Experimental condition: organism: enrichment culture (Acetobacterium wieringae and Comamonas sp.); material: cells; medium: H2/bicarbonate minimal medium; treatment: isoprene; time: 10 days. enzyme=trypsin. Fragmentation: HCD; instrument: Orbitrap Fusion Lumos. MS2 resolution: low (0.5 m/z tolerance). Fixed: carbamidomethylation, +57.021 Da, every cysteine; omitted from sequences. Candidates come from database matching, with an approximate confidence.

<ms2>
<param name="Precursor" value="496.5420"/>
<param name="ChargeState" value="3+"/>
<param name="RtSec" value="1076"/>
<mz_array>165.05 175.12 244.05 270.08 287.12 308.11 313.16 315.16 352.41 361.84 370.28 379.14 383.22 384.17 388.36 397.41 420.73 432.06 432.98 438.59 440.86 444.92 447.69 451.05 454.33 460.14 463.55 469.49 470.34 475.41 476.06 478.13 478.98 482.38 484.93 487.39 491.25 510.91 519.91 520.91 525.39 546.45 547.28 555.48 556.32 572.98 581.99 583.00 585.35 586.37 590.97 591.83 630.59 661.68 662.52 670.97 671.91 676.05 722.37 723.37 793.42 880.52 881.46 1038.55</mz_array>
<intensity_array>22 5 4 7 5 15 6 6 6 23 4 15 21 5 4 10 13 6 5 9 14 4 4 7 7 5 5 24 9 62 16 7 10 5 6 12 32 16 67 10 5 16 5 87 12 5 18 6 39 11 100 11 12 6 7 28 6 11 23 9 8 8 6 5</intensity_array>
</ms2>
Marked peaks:
- 175.12: y1
- 383.22: y3
- 585.35: y5
- 722.37: y6
- 361.84: y6²⁺
- 793.42: y7
- 397.41: y7²⁺
- 880.52: y8
- 440.86: y8²⁺
- 491.25: y9²⁺
- 1038.55: y10
- 519.91: y10²⁺
- 555.48: y11²⁺
- 590.97: y12²⁺
- 670.97: y13²⁺
- 308.11: b2
- 379.14: b3
- 438.59: b13³⁺
- 482.38: y9-H2O²⁺
- 510.91: y10-H2O²⁺
- 546.45: y11-H2O²⁺
- 581.99: y12-H2O²⁺
- 384.17: y3 isotope
- 586.37: y5 isotope
- 723.37: y6 isotope
- 881.46: y8 isotope
Top candidate: M(ox)CAAGTSAHSDHAR (99%)
Mods: oxidation on M1; Formula: C56H90N22O22S2; Precursor error: +0.0 ppm; Intensity explained: 62%; Backbone bonds with an ion: 11 of 13; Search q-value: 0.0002; Precursor neutral mass: 1486.604 Da; Order not shown by the fragments: S10-D11, H12-A13